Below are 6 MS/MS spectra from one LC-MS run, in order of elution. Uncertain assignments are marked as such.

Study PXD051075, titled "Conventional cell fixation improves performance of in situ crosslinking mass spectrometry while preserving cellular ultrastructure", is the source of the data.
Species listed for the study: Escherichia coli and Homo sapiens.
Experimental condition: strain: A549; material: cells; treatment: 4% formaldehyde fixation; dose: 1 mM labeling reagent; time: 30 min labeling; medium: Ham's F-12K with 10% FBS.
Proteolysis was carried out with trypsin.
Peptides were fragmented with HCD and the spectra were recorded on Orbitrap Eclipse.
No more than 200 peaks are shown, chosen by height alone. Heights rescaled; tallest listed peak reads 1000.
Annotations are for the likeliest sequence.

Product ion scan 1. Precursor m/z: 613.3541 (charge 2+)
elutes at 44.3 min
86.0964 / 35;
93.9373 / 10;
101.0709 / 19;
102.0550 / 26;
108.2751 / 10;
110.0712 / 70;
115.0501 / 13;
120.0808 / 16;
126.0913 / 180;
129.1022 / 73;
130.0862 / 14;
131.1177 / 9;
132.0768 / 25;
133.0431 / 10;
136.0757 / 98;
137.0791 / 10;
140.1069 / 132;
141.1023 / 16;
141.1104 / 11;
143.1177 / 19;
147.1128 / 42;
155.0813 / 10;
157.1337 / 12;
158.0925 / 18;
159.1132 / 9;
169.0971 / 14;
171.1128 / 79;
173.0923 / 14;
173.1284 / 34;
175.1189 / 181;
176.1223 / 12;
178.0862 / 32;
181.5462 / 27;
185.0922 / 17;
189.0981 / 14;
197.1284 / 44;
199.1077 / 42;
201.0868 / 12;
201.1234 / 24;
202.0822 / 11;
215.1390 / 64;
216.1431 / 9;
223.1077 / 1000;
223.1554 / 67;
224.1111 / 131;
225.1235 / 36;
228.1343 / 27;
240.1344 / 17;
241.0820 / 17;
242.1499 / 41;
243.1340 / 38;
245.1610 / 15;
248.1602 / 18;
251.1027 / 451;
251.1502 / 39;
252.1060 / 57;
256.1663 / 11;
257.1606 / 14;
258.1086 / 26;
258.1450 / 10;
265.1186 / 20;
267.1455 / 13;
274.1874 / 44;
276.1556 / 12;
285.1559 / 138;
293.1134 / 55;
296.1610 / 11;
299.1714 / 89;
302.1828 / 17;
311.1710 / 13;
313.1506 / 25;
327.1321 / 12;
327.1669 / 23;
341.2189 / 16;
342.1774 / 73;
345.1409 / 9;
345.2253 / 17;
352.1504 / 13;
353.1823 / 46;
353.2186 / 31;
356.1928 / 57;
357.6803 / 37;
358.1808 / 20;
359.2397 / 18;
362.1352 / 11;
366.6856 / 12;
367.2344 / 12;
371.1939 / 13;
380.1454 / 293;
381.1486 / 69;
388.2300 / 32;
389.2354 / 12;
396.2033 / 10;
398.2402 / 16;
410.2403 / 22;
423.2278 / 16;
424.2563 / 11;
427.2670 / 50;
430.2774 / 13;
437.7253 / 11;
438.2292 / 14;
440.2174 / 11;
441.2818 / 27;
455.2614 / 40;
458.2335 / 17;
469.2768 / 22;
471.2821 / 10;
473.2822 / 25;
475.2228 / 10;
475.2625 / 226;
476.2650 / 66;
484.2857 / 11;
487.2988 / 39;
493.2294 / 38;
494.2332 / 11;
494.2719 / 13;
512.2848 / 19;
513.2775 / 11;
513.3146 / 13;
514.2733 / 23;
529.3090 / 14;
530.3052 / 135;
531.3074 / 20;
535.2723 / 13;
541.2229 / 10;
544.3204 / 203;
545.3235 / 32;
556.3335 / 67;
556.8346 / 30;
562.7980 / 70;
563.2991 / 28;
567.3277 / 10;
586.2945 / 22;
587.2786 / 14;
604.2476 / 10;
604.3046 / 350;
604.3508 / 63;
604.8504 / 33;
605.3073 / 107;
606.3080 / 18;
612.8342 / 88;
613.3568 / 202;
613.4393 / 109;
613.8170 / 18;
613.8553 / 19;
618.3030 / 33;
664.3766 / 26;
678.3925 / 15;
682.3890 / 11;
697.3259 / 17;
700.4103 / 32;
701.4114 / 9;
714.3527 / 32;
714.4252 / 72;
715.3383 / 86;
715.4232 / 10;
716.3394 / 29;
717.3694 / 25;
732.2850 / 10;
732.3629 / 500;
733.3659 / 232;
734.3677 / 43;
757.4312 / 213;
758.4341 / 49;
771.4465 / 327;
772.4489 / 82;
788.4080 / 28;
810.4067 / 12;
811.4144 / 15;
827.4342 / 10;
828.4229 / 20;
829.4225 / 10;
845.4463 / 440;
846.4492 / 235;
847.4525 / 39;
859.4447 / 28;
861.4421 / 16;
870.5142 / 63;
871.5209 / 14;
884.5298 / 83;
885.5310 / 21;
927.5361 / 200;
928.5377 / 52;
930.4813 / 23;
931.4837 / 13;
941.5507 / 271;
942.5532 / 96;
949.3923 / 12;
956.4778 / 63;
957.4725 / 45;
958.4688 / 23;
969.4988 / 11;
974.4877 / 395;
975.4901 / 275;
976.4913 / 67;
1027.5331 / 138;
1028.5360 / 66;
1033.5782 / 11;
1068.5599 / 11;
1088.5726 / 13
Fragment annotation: no assignments
Best candidate: no reliable match
Measured neutral mass: 1224.694 Da

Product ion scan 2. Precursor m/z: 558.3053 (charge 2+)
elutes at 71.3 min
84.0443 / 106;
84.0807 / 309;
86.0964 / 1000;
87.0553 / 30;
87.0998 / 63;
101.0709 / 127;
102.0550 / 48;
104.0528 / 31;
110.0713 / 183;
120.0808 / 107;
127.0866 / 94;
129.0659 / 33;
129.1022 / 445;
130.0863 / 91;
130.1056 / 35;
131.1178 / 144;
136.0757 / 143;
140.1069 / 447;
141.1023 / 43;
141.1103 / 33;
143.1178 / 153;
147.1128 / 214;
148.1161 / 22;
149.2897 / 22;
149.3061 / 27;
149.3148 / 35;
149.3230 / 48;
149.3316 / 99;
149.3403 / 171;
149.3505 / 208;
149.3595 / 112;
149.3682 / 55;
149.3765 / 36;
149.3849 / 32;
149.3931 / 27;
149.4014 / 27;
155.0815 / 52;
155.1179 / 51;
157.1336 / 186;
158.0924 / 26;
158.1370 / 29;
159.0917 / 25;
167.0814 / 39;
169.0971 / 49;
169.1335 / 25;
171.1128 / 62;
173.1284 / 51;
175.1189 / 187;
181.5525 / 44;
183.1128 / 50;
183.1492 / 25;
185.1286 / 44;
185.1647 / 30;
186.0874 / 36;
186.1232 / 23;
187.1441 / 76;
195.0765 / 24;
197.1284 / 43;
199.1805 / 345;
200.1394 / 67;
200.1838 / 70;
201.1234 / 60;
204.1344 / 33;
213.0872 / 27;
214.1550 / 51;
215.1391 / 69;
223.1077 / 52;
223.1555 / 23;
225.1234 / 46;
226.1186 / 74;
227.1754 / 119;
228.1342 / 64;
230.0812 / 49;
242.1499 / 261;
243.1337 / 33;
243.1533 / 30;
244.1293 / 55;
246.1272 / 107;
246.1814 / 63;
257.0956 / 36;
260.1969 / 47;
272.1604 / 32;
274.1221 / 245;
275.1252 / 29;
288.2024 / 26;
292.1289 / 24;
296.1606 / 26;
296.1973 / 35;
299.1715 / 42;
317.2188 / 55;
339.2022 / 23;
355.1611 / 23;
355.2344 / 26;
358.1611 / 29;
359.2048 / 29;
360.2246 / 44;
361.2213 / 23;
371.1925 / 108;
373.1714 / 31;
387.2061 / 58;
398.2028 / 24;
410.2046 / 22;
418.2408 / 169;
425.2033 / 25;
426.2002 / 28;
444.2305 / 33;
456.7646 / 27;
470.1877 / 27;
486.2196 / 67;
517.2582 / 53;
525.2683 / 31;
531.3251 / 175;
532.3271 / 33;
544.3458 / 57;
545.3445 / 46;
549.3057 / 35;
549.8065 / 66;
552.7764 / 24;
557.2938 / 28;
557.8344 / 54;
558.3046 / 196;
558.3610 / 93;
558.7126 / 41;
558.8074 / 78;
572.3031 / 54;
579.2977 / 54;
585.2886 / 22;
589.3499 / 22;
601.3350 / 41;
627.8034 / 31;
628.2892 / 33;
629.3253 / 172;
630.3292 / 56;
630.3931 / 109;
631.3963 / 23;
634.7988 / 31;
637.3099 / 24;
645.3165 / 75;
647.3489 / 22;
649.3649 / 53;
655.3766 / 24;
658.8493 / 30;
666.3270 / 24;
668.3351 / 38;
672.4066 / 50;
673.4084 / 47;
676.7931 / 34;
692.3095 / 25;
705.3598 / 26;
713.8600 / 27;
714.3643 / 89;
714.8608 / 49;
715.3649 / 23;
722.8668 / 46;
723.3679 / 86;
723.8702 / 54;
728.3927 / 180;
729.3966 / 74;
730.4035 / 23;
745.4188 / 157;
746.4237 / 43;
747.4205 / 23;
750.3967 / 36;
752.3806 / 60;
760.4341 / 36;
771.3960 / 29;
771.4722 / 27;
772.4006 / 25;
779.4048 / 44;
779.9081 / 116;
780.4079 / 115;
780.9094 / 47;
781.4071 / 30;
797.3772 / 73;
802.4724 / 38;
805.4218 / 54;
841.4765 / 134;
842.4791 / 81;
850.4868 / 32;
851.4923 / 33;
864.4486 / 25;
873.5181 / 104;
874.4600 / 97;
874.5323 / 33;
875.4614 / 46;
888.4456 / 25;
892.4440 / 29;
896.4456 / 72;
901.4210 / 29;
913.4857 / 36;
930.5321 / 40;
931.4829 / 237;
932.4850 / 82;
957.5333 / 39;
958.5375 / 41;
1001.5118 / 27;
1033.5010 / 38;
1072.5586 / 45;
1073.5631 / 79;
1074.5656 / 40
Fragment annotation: 175.12 y1, 361.22 y3, 418.24 y4, 531.33 y5, 630.39 y6, 745.42 y7, 874.46 y8, 931.48 y9, 242.15 b2, 371.19 b3, 486.22 b4, 585.29 b5, 158.09 y1-NH3, 728.39 y7-NH3, 225.12 b2-NH3, 157.13 a1, 214.16 a2, 557.29 a5, 549.31 precursor-H2O²⁺, 558.30 precursor²⁺, 226.12 int. GSV-H2O, 244.13 int. GSV, 84.04 immonium E-H2O, 86.10 immonium L/I, 102.06 immonium E, 87.10 immonium L/I+i, 158.14 a1+i, 243.15 b2+i, 532.33 y5+i, 558.81 precursor²⁺+i, 631.40 y6+i, 729.40 y7-NH3+i, 730.40 y7-NH3+2i, 746.42 y7+i, 747.42 y7+2i, 875.46 y8+i, 932.49 y9+i
Best candidate: K(prop)GEDVLGSVR
How sure: fairly high
Mass error: -2.0 ppm
Bonds covered: 8 of 9
Measured neutral mass: 1114.596 Da

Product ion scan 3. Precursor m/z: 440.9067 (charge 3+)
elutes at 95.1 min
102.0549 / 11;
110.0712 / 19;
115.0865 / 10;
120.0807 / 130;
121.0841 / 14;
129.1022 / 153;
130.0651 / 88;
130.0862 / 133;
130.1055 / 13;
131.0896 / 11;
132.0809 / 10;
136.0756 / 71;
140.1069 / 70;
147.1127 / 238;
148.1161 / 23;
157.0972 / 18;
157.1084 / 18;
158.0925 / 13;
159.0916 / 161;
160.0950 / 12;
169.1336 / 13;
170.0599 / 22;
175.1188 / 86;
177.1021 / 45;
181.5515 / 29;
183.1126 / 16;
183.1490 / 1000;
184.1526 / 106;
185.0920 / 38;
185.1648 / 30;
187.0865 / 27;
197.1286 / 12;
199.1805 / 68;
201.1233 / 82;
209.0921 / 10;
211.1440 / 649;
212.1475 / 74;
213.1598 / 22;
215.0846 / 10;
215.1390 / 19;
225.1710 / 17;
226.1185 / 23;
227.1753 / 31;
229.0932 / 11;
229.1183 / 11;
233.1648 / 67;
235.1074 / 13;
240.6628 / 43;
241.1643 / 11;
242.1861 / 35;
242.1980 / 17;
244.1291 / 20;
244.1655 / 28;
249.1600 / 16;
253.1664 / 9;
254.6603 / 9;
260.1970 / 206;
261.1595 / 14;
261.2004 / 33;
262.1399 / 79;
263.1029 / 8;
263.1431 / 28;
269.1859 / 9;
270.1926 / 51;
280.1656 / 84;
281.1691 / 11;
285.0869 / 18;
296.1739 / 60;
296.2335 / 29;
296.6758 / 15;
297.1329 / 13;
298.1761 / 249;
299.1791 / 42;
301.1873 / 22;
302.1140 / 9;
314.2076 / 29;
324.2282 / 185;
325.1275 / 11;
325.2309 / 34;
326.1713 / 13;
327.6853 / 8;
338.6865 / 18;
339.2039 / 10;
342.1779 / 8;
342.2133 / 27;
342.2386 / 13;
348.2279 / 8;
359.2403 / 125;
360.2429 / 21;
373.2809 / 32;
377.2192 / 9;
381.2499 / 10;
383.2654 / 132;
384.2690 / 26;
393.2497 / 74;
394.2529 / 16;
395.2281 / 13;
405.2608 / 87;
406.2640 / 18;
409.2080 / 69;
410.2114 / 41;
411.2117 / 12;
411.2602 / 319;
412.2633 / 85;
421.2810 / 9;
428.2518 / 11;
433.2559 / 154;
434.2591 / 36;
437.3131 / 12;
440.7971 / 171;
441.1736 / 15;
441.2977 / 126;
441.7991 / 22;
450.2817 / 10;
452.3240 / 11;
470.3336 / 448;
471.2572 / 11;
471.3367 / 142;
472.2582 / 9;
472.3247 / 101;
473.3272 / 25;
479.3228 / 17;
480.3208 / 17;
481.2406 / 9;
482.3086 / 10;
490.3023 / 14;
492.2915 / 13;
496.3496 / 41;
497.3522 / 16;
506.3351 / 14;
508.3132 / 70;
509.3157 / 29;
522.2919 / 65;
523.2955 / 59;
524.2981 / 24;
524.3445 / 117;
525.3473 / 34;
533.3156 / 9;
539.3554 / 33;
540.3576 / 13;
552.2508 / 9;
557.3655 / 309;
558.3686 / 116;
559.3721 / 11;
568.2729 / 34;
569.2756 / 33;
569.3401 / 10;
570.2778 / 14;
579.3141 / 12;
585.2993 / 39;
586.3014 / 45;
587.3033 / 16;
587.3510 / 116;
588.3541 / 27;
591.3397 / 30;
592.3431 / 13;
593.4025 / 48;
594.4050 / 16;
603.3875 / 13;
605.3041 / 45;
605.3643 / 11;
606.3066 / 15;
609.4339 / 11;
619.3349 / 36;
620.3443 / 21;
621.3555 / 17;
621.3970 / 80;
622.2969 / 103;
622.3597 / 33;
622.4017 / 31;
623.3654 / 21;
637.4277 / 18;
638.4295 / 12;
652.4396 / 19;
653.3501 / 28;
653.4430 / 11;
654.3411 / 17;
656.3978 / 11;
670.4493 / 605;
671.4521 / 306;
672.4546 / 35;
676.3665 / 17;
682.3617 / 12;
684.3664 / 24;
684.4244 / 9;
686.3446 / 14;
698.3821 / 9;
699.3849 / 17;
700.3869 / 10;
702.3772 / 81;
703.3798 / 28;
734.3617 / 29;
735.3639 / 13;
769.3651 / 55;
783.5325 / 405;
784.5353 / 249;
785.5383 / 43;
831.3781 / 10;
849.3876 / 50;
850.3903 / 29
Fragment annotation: 175.12 y1, 359.24 y2, 472.32 y3, 587.35 y4, 702.38 y5, 270.19 b2, 433.26 b3, 619.33 b4, 734.36 b5, 849.39 b6, 157.11 y1-H2O, 158.09 y1-NH3, 342.21 y2-NH3, 569.34 y4-H2O, 684.37 y5-H2O, 253.17 b2-NH3, 831.38 b6-H2O, 242.20 a2, 405.26 a3, 591.34 a4, 136.08 immonium Y, 159.09 immonium W, 160.10 immonium W+i, 360.24 y2+i, 406.26 a3+i, 434.26 b3+i, 473.33 y3+i, 588.35 y4+i, 592.34 a4+i, 703.38 y5+i, 735.36 b5+i, 850.39 b6+i
Best candidate: RLYWDDLK(prop)R
How sure: low
Measured neutral mass: 1319.698 Da

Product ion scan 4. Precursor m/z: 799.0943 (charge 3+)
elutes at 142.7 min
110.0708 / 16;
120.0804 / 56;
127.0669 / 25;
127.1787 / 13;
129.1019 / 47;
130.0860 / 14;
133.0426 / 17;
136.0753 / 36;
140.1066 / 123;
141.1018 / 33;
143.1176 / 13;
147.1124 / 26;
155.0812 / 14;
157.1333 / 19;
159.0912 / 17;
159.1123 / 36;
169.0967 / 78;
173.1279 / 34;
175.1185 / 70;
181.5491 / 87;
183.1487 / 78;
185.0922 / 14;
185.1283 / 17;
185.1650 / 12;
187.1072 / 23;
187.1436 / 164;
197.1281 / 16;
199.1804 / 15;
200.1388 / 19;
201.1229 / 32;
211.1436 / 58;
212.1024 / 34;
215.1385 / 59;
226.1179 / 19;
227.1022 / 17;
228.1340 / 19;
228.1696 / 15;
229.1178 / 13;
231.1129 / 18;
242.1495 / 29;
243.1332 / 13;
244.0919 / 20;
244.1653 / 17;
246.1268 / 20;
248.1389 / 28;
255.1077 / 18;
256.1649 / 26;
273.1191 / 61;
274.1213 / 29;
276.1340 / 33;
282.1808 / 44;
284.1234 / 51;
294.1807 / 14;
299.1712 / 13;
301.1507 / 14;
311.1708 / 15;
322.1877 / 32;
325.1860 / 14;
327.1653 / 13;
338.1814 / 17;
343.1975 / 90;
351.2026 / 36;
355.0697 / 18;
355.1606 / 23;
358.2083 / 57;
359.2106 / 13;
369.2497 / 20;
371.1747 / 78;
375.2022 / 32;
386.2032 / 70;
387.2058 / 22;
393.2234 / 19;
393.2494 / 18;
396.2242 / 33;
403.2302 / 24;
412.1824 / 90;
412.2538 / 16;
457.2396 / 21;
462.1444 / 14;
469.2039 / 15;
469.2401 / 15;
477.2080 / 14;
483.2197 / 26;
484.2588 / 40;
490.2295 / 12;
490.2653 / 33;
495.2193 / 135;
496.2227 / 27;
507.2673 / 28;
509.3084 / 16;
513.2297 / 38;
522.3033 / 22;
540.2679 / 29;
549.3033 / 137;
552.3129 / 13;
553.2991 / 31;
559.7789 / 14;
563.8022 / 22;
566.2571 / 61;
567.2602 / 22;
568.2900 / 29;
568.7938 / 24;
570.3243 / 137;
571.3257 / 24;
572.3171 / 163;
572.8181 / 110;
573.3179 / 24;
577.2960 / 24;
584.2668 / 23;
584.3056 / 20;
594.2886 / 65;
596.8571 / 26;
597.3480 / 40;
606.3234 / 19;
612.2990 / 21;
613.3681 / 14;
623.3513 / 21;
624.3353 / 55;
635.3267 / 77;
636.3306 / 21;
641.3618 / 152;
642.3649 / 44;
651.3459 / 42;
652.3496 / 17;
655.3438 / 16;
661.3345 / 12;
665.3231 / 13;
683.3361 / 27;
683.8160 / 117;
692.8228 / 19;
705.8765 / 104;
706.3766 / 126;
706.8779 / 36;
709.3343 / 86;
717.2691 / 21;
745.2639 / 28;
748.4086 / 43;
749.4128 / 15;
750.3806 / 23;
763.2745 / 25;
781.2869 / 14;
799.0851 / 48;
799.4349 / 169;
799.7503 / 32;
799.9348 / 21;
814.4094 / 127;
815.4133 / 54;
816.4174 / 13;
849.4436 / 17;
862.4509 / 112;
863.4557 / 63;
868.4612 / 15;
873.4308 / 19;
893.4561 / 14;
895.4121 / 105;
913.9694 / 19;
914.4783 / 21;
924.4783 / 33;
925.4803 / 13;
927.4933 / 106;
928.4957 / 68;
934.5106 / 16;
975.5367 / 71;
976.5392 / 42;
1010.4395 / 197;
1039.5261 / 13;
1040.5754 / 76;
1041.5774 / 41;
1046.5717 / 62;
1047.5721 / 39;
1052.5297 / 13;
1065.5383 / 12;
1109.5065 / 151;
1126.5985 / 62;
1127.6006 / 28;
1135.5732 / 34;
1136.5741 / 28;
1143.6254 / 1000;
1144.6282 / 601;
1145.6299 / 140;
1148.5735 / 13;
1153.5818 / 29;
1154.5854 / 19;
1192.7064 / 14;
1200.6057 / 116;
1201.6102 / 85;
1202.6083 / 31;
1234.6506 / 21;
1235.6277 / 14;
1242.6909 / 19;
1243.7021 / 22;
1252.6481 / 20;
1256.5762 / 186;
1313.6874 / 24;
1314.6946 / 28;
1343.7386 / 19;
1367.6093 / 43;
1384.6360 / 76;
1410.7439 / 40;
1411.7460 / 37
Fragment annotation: 175.12 y1, 322.19 y2, 393.22 y3, 507.27 y4, 635.33 y5, 748.41 y6, 862.45 y7, 975.54 y8, 1046.57 y9, 1143.63 y10, 572.32 y10²⁺, 1242.69 y11, 1343.74 y12, 273.12 b3, 386.20 b4, 570.32 b5, 641.36 b6, 924.48 b9, 1052.53 b10, 1153.58 b11, 577.30 b11²⁺, 1252.65 b12, 1126.60 y10-NH3, 563.80 y10-NH3²⁺, 255.11 b3-H2O, 552.31 b5-H2O, 553.30 b5-NH3, 623.35 b6-H2O, 624.34 b6-NH3, 1135.57 b11-H2O, 568.29 b11-H2O²⁺, 1234.65 b12-H2O, 1235.63 b12-NH3, 358.21 a4, 613.37 a6, 226.12 int. APG, 282.18 int. PAL, 284.12 int. PGE, 299.17 int. ALN, 355.16 int. APGE, 369.25 int. IK(prop)A, 396.22 int. PALN, 412.18 int. PGEQ, 412.25 int. NIK(prop), 509.31 int. PALNL, 513.23 int. PGEQT, 612.30 int. PGEQTV, 120.08 immonium F, 359.21 a4+i, 387.21 b4+i, 568.79 b11-H2O²⁺+i, 571.33 b5+i, 572.82 y10²⁺+i, 573.32 y10²⁺+2i, 636.33 y5+i, 642.36 b6+i, 749.41 y6+i, 863.46 y7+i, 925.48 b9+i, 976.54 y8+i, 1047.57 y9+i, 1127.60 y10-NH3+i, 1136.57 b11-H2O+i, 1144.63 y10+i, 1145.63 y10+2i, 1154.59 b11+i, 1243.70 y11+i
Best candidate: ASNIK(prop)APGEQTVPALNLQNAFR
How sure: fairly high
Mass error: -1.9 ppm
Bonds covered: 17 of 21
Measured neutral mass: 2394.261 Da

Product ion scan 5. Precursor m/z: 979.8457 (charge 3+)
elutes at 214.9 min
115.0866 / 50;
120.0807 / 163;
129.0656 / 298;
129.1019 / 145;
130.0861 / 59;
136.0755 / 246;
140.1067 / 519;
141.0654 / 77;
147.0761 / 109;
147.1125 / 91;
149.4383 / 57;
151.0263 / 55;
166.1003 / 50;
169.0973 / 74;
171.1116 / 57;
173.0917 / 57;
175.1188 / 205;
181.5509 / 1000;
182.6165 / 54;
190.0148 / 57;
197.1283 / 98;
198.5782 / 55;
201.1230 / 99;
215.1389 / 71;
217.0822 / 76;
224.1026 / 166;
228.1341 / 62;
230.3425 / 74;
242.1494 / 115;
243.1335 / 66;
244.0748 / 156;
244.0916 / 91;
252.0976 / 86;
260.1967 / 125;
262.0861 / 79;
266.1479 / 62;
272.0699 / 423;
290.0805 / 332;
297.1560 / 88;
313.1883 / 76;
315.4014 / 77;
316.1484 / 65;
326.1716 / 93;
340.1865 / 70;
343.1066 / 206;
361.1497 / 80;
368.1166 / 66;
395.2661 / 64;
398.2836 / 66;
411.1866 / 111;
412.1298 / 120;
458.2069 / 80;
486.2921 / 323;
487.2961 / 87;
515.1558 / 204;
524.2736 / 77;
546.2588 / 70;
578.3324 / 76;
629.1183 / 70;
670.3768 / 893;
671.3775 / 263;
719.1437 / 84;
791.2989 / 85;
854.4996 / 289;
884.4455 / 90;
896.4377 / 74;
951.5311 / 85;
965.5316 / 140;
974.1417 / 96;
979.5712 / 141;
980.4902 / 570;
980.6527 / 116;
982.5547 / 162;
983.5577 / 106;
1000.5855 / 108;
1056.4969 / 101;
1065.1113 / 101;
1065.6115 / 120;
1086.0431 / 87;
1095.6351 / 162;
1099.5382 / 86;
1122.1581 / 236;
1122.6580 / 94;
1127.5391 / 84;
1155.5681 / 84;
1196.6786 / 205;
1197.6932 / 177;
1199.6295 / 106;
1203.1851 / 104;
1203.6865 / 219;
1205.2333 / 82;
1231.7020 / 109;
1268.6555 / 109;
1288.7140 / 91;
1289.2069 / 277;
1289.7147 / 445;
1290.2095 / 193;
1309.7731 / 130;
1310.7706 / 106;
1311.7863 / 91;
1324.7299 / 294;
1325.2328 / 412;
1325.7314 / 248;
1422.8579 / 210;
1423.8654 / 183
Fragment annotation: 147.11 y1, 260.20 y2, 486.29 y4, 670.38 y6, 854.50 y7, 982.55 y8, 1095.64 y9, 1196.68 y10, 1309.77 y11, 1422.86 y12, 1000.59 y17²⁺, 1065.11 y18²⁺, 1203.19 y20²⁺, 1231.70 y21²⁺, 1289.21 y22²⁺, 1324.73 y23²⁺, 290.08 b2, 129.10 y1-H2O, 130.09 y1-NH3, 965.53 y8-NH3, 272.07 b2-H2O, 343.11 b3-H2O, 515.16 b5-H2O, 791.30 b7-H2O, 262.09 a2, 197.13 int. LT-H2O, 215.14 int. LT, 242.15 int. LQ, 243.13 int. LE, 244.09 int. AN(deam)G, 313.19 int. QK(prop), 340.19 int. PEL, 411.19 int. PSPE, 524.27 int. PSPEL, 136.08 immonium Y, 487.30 y4+i, 671.38 y6+i, 983.56 y8+i, 1065.61 y18²⁺+i, 1203.69 y20²⁺+i, 1289.71 y22²⁺+i, 1290.21 y22²⁺+2i, 1310.77 y11+i, 1325.23 y23²⁺+i, 1325.73 y23²⁺+2i, 1423.87 y12+i
Best candidate: EC(cam)AN(deam)GYLELLDHVLLTLQK(prop)PSPELK
How sure: fairly high
Mass error: -1.8 ppm
Bonds covered: 16 of 24
Measured neutral mass: 2936.515 Da

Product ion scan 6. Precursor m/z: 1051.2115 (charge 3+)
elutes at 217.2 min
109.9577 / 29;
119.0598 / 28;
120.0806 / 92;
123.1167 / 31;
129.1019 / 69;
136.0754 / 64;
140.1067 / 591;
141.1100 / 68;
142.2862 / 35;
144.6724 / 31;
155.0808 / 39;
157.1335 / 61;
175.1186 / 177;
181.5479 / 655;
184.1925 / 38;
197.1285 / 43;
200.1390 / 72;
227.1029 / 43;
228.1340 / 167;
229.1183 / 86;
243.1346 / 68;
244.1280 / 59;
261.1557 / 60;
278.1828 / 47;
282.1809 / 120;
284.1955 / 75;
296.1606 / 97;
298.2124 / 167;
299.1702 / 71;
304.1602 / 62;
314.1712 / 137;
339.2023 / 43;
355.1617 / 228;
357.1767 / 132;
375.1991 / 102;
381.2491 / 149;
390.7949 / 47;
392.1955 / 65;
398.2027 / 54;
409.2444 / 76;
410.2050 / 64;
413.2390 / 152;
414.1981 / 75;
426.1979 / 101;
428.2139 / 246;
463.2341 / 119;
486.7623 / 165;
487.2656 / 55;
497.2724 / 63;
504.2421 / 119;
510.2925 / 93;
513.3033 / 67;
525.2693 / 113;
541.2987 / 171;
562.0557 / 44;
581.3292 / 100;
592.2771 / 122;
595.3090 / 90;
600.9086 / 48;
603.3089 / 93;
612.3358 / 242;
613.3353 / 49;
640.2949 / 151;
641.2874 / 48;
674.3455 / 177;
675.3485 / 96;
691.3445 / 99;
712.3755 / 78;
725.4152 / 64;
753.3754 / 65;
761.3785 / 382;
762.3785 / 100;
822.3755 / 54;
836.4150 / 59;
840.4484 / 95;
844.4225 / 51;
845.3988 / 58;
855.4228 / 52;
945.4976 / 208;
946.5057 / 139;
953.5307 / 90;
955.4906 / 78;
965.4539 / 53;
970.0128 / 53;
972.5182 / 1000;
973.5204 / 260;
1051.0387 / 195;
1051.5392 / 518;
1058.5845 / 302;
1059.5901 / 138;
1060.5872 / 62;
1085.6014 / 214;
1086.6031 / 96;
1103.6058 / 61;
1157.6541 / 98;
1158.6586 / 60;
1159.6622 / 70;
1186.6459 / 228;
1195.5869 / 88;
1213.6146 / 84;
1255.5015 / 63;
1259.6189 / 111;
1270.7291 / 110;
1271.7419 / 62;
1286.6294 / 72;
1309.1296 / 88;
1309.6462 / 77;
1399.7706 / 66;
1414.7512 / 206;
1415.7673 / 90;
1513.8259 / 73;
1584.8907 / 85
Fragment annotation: 261.16 y2, 392.20 y3, 463.23 y4, 592.28 y5, 691.34 y6, 972.52 y8, 486.76 y8²⁺, 1085.60 y9, 1186.65 y10, 1414.75 y12, 1513.83 y13, 970.01 y17²⁺, 228.13 b2, 357.18 b3, 428.21 b4, 541.30 b5, 612.34 b6, 725.42 b7, 840.45 b8, 953.53 b9, 1213.61 b11, 129.10 y1-H2O, 244.13 y2-NH3, 955.49 y8-NH3, 410.21 b4-H2O, 595.31 b6-NH3, 200.14 a2, 513.30 a5, 296.16 int. LEA-H2O, 298.21 int. LAL, 299.17 int. QAV, 314.17 int. LEA, 355.16 int. PEQ, 381.25 int. PK(prop)V, 413.24 int. K(prop)VE, 414.20 int. QAVD, 426.20 int. PEQA, 510.29 int. PK(prop)VE, 525.27 int. PEQAV, 581.33 int. PK(prop)VEA, 640.29 int. PEQAVD, 487.27 y8²⁺+i, 613.34 b6+i, 973.52 y8+i, 1086.60 y9+i
Best candidate: NLEALALDLMEPEQAVDLTLPK(prop)VEAMNK
How sure: fairly high
Mass error: -2.1 ppm
Bonds covered: 19 of 27
Measured neutral mass: 3150.613 Da